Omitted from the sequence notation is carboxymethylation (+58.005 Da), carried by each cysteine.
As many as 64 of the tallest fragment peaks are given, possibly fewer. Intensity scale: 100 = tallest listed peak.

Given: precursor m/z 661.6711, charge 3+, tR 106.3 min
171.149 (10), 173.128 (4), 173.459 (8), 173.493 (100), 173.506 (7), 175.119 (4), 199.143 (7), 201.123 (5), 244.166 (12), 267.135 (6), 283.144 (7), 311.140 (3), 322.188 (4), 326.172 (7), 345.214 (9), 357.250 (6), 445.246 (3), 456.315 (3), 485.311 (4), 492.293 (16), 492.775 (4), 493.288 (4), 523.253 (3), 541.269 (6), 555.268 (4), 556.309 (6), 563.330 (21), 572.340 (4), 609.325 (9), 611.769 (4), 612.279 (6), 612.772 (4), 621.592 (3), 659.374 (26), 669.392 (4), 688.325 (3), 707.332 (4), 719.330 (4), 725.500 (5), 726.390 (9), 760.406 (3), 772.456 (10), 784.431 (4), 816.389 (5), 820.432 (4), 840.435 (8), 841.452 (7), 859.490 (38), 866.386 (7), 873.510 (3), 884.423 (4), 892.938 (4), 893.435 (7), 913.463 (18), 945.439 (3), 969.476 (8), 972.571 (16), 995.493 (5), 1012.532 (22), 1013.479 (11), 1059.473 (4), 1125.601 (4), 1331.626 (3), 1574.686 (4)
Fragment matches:
y1 175.119
y2 322.188
y4 492.293
y5 563.330
y6 726.390
y7 840.435
y8 969.476
y11 1331.626
y15++ 892.938
b2 199.143
y15-NH3++ 884.423
a2 171.149
y15++ M+1 893.435
Candidate sequences:
- VVPLDQSFQENYAGIFR (99%)
Formula: C91H135N23O27; Calculated mass: 1981.9898 Da; Error: +0.9 ppm; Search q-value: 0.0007; Observed mass: 1981.991 Da; Order not fixed by the main ion series: P3-Q6, S7-Q9, G14-I15
Likely also present: AKNEILDEVISLSQVTPK/3 at m/z 662.04, with y2 244.166, y3 345.214, b5 556.309, y5 572.340, y6 659.374, b6 669.392, y7 772.456, y8 859.490, b8 913.463, y9 972.571, b9 1012.532

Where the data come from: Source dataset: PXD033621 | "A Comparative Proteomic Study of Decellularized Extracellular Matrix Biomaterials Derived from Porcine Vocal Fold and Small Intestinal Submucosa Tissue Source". Sample: Sus scrofa. Recorded for this sample: material: vocal fold; treatment: decellularized. Proteins were cut into peptides with trypsin. Spectrometer: Orbitrap Fusion.